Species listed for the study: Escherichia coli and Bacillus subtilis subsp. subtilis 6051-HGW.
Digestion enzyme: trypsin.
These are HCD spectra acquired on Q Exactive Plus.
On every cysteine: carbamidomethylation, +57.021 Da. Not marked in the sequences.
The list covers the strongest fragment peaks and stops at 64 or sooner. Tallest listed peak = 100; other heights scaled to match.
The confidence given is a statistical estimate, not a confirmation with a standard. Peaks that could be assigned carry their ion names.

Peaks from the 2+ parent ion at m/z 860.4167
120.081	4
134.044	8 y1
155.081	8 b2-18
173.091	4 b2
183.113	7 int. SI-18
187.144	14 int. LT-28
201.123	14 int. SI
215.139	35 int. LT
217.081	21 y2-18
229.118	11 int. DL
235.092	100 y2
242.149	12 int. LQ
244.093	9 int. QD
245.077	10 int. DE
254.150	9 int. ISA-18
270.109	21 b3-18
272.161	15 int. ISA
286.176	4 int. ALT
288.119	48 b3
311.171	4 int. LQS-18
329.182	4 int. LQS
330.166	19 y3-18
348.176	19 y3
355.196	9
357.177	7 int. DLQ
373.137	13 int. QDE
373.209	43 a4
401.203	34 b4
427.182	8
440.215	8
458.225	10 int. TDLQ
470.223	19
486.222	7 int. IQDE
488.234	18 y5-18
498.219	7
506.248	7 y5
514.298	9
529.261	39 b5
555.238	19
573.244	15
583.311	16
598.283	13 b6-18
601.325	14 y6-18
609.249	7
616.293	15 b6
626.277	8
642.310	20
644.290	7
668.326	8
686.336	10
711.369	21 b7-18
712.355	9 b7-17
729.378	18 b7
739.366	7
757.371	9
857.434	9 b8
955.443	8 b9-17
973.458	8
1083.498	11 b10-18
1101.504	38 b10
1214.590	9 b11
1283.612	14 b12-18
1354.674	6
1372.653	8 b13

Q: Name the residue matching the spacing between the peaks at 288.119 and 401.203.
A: The gap is 113.084, which matches leucine or isoleucine (L/I), residue mass 113.084.

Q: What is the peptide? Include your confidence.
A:
1) ATDLQSIQDEISALTD (confidence 99%)